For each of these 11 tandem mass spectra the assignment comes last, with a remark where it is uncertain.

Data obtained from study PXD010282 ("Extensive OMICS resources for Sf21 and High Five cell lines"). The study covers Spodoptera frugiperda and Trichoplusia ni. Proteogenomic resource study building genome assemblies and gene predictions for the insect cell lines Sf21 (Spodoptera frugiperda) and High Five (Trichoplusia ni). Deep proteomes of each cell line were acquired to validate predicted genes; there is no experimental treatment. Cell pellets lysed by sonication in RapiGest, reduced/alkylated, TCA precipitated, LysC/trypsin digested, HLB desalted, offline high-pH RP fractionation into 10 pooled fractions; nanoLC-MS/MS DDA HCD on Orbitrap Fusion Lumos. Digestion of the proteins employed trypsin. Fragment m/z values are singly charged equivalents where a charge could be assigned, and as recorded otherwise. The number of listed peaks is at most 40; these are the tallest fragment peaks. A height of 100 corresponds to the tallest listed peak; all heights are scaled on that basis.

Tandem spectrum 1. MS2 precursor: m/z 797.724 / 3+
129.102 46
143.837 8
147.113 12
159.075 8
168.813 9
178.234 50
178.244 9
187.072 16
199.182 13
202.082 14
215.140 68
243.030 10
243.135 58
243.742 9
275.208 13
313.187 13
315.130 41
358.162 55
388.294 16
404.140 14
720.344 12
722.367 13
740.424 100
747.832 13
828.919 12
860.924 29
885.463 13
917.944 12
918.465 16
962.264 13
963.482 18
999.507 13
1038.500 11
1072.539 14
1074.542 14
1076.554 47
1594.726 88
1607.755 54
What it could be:
- LEDAQIILDQDHYGM(+15.99)EDIKK at M+1 (90%)
PTMs: oxidation on M15 | Calculated monoisotopic mass: 2389.1471 Da | Intensity explained: 56% | Protein's organism: Trichoplusia ni
Fragment annotation:
147.113,y1 +K
275.208,y2 +K
388.294,y3 +I
747.832,y12^2
1607.755,y13 +L
860.924,y14^2 +I
243.135,b2 +LE
358.162,b3 +D
129.102,y1-H2O
1072.539,y9-CH4SO
828.919,y14-CH4SO^2
1594.726,b14-NH3
215.140,a2
187.072,DA internal
313.187,AQI internal
315.130,DAQ internal

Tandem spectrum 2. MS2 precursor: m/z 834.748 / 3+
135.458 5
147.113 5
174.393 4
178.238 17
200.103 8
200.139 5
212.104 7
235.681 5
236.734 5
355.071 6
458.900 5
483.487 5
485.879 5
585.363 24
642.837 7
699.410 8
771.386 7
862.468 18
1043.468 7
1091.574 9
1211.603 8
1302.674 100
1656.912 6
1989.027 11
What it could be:
- SMGQLNN(+0.98)GVAQVPNTQYNPDLLK (70%)
- SMGQLN(+0.98)NGVAQVPNTQYNPDLLK (15%)
- something else (15%)
Protein's organism: Trichoplusia ni
Fragment annotation, assuming the first:
147.113,y1 +K
585.363,y5
699.410,y6 +N
862.468,y7 +Y
1091.574,y9 +TQ
1302.674,y11 +PN
642.837,y11-H2O^2
200.103,AQ internal
212.104,PN internal

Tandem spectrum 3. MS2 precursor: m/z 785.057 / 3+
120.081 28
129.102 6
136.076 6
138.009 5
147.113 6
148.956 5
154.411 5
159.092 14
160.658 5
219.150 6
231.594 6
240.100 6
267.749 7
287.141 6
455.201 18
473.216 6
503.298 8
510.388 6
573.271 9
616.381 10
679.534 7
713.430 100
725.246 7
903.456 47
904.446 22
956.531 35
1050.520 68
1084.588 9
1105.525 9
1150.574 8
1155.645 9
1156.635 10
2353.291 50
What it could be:
- EQGWAEPTGIQ(+0.98)AQGWPIALSGR (75%)
- EQ(+0.98)GWAEPTGIQAQGWPIALSGR (10%)
- something else (15%)
Fragment annotation, assuming the first:
503.298,y5
616.381,y6 +I
713.430,y7 +P
956.531,y9 +GW
1084.588,y10 +Q
1155.645,y11 +A
240.100,b2-H2O
159.092,imm(W)

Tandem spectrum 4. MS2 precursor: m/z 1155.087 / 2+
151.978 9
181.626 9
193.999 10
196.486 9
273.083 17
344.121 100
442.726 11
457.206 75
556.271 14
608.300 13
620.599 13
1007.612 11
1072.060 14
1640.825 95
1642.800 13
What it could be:
- (+43.01)-DNALVLPILTADSTAYSYNPK (35%)
- something else (65%)
Fragment annotation:
608.300,y5
1640.825,y15
273.083,b2 +(+43.01)-DN
344.121,b3 +A
457.206,b4 +L
556.271,b5 +V

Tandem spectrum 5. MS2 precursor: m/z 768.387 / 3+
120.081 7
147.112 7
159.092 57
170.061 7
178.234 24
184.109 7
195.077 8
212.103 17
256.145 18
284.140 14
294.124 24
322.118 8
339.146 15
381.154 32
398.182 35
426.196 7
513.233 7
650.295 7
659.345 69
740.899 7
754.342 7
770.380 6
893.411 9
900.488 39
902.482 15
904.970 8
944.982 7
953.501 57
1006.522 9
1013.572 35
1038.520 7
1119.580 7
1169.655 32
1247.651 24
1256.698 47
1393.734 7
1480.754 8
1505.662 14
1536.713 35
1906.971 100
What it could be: no reliable match

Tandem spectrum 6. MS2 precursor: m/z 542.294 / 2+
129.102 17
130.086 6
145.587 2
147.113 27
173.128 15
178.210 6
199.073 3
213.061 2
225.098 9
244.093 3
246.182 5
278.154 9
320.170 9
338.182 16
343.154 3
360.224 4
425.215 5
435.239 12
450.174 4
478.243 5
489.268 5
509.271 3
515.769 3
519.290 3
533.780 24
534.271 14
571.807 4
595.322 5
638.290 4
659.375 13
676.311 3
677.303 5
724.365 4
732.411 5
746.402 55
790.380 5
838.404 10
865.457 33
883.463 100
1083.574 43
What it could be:
- SLHSAVENVK (99%)
PTMs: none | Calculated monoisotopic mass: 1082.5720 Da | Intensity explained: 82% | Protein's organism: Trichoplusia ni
Fragment annotation:
147.113,y1 +K
246.182,y2 +V
360.224,y3 +N
489.268,y4 +E
659.375,y6 +AV
746.402,y7 +S
883.463,y8 +H
338.182,b3 +SLH
425.215,b4 +S
595.322,b6 +AV
724.365,b7 +E
838.404,b8 +N
129.102,y1-H2O
130.086,y1-NH3
865.457,y8-H2O
320.170,b3-H2O
478.243,b5-H2O
173.128,a2
533.780,parent-NH3^2
1083.574,parent
225.098,HS internal
244.093,EN internal

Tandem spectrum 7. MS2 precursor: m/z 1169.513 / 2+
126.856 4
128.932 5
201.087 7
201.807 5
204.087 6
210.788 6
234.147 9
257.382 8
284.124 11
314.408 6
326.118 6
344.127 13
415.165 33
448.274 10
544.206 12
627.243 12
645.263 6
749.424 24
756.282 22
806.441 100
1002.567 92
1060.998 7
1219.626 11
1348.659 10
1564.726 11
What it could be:
- C(+39.99)TVAETESEEGC(+57.02)PVGPGFTLSK (70%)
- something else (30%)
Fragment annotation:
234.147,y2 +SK
448.274,y4 +TL
749.424,y7 +PGF
806.441,y8 +G
1002.567,y10 +PV
1219.626,y12 +GC(+57.02)
1348.659,y13 +E
1564.726,y15 +SE
344.127,b3 +C(+39.99)TV
415.165,b4 +A
544.206,b5 +E
645.263,b6 +T
326.118,b3-H2O
627.243,b6-H2O
756.282,b7-H2O
201.087,AE internal

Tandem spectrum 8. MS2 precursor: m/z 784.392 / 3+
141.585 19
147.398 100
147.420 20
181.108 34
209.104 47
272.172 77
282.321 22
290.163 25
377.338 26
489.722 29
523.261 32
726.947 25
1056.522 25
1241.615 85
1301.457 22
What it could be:
- HAVGASPQTM(+15.99)LGQGNEEQVKPR at M+1 (55%)
- something else (45%)
Fragment annotation:
272.172,y2 +PR
1056.522,y9
1241.615,y11 +GQ
209.104,b2 +HA
523.261,b6
290.163,b3-H2O
489.722,b10-H2O^2
181.108,a2

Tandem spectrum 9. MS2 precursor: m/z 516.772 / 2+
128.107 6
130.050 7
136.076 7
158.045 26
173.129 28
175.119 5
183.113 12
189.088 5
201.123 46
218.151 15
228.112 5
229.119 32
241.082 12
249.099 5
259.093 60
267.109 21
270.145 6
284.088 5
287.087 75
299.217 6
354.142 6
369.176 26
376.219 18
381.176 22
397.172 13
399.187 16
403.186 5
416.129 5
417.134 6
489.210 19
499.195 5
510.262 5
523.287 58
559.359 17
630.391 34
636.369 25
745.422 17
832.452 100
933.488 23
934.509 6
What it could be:
- EGD(-18.01)LLFSAAK (70%)
- E(-18.01)GDLLFSAAK (20%)
- something else (10%)
Same sequence; the site is what is uncertain.
Fragment annotation, assuming the first:
218.151,y2 +AK
376.219,y4 +SA
523.287,y5 +F
636.369,y6 +L
284.088,b3 +EGD(-18.01)
397.172,b4 +L
510.262,b5 +L
201.123,y2-NH3
369.176,a4

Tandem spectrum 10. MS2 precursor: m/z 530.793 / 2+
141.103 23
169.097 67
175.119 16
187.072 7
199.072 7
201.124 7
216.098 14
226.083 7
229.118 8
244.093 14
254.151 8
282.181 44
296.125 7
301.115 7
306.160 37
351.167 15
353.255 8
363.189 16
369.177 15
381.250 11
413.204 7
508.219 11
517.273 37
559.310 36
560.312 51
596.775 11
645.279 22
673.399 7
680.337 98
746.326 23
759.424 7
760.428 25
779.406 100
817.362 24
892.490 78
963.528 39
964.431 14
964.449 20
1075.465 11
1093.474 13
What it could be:
- PAIVYGIGDR (99%)
PTMs: none | Calculated monoisotopic mass: 1059.5713 Da | Intensity explained: 54% | Protein's organism: Trichoplusia ni
Fragment annotation:
175.119,y1 +R
517.273,y5
680.337,y6 +Y
779.406,y7 +V
892.490,y8 +I
963.528,y9 +A
169.097,b2 +PA
282.181,b3 +I
381.250,b4 +V
141.103,a2
353.255,a4

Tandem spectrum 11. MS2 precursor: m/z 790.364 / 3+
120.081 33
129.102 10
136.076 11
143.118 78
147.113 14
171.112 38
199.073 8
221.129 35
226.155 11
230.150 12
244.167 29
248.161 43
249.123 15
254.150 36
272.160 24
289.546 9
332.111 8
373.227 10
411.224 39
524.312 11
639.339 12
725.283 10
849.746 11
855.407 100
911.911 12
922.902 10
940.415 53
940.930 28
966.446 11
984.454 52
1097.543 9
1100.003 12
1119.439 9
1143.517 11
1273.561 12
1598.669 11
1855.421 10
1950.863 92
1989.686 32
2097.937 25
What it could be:
- GLTFAGPQSFDELESEDLYTK, carrying a sodium ion in place of a proton (+21.982 Da) at an undetermined site (90%)
Protein's organism: Trichoplusia ni
Fragment annotation:
147.113,y1 +K
248.161,y2 +T
411.224,y3 +Y
524.312,y4 +L
639.339,y5 +D
855.407,y7 +SE
984.454,y8 +E
1097.543,y9 +L
911.911,y15^2
940.415,y16^2 +G
1950.863,y17 +A
2097.937,y18 +F
1100.003,y19^2 +T
171.112,b2 +GL
272.160,b3 +T
1143.517,b11
129.102,y1-H2O
230.150,y2-H2O
966.446,y8-H2O
254.150,b3-H2O
143.118,a2
244.167,a3
221.129,TF-CO internal
249.123,TF internal
332.111,SED internal
120.081,imm(F)
136.076,imm(Y)